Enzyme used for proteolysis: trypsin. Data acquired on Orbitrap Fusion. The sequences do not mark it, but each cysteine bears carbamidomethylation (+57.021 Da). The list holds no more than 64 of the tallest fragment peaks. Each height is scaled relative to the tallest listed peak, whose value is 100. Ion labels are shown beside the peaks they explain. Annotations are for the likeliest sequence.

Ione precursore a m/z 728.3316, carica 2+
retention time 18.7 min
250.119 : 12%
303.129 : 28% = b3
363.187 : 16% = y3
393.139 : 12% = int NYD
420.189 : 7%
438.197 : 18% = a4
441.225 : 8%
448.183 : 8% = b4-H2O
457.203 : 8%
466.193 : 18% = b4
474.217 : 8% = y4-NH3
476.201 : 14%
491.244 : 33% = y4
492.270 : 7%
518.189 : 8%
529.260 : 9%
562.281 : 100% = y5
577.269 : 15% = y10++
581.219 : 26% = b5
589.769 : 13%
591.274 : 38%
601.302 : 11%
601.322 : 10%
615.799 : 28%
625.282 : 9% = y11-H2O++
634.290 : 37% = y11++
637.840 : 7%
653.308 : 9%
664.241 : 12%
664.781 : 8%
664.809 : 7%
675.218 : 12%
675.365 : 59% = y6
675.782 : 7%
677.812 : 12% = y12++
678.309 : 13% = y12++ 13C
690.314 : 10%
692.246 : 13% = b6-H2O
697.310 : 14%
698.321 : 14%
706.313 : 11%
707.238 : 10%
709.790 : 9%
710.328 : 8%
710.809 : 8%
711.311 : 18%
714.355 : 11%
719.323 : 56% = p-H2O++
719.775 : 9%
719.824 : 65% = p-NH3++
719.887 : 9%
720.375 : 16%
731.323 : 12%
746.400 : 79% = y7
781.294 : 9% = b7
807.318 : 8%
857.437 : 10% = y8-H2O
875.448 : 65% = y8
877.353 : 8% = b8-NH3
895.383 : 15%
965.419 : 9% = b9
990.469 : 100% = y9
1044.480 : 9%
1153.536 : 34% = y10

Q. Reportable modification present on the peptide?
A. Negative.

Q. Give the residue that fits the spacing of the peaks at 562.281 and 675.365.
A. Peak-to-peak difference 113.084; matches leucine or isoleucine (L/I), residue mass 113.084.

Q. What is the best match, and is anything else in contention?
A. TSNYDEALAQSEK
Probability correct: 99%

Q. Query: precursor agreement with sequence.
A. Calc. m/z 728.3335, error -2.7 ppm.